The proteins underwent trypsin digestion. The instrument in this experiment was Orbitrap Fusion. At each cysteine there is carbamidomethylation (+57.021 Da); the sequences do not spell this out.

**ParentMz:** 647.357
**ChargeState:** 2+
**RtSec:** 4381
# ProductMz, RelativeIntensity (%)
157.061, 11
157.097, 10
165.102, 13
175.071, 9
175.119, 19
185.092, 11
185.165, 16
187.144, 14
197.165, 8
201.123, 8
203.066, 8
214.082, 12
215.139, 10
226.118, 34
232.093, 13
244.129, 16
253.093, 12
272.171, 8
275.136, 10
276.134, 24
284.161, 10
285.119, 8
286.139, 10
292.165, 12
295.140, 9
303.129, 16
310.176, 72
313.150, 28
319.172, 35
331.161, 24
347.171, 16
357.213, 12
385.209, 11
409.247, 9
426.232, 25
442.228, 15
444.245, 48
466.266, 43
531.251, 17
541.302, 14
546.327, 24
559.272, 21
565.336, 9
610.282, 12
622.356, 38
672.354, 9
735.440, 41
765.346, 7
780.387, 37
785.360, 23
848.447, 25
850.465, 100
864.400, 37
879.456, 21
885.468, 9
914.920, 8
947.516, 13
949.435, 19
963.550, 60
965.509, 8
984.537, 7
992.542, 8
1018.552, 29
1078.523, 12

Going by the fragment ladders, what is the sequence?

The neutral mass calculated from the precursor m/z 647.357 and charge 2+ is 1292.699 Da.

Take water plus a proton (19.018) as the start and read the y series from the C-terminus:
y2 310.176: +291.158 = a gap that fits K + Y (order open)
y3 409.247: +99.071 = V
y4 466.266: +57.019 = G
y5 565.336: +99.070 = V
y6 622.356: +57.020 = G
y7 735.440: +113.084 = L/I
y8 850.465: +115.025 = D
y9 963.550: +113.085 = L/I
The whole peptide (MH+) lies 330.16 above the last y ion, matching an unassigned stretch

b-ion series, N-terminus onward, starting at 1.007 (a proton):
b2 203.066: +202.059 = a gap that fits A + M, or D + S (order open)
b3 331.161: +128.095 = K
b4 444.245: +113.084 = L/I
b5 559.272: +115.027 = D
b6 672.354: +113.082 = L/I
b? 885.468: +213.114 = a gap that fits G + R, or N + V (order open)
b? 984.537: +99.069 = V
Delta mass, final b ion to full peptide (MH+ minus water): 291.16 = a gap that fits K + Y (order open)

These singly charged ions give only part of the sequence: (202.059 Da)KLDLGVGV(291.158 Da). L stands for leucine or isoleucine, which have the same mass.

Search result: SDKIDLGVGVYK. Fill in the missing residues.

202.059 Da is SD, whose residues add up to 202.059.
291.158 Da is YK, whose residues add up to 291.158.
Calculated mass 1292.698 Da; observed 1292.699 Da.

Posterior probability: 99%
Assigned peaks:
GV internal 157.097
a2 175.071
b2 203.066
DK internal 244.129
DLG internal 286.139
y2-H2O 292.165
y2 310.176
b3-H2O 313.150
b3 331.161
DKI internal 357.213
DLGV internal 385.209
y3 409.247
b4-H2O 426.232
b4 444.245
y4 466.266
y10²⁺ 546.327
b5 559.272
y5 565.336
y6 622.356
b6 672.354
y7 735.440
y8 850.465
b9 885.468
y9 963.550
b10 984.537
Probable co-eluting peptide: SSGALVGLYQDGK, 2+, precursor 647.83. Ions: b3 232.093, b4 303.129, y5 610.282, y7 780.387, b9 848.447, y8 879.456, y9 992.542